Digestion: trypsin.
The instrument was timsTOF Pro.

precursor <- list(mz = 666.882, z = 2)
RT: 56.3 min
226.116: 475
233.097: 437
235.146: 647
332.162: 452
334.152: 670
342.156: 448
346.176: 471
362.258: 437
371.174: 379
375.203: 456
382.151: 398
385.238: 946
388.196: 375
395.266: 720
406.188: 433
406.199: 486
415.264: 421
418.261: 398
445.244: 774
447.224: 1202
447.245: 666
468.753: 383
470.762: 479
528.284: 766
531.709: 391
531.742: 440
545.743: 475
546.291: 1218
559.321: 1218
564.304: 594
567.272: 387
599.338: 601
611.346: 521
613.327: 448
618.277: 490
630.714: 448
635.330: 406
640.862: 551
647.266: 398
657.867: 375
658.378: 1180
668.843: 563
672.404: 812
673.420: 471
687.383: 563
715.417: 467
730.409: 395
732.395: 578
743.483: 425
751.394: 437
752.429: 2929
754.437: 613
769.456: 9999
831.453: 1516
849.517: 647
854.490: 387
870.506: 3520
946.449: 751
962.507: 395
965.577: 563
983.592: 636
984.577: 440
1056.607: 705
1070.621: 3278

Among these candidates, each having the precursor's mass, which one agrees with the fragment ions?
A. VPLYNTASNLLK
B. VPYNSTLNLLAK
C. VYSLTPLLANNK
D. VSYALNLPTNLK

Best fit: C

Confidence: 0.99
Fragment assignments:
375.203  y3
559.321  y5
672.404  y6
769.456  y7
385.238  y7²⁺
870.506  y8
983.592  y9
1070.621  y10
564.304  b5
752.429  y7-NH3
965.577  y9-H2O
332.162  b3-H2O
445.244  b4-H2O
546.291  b5-H2O
235.146  a2
395.266  int. PLLA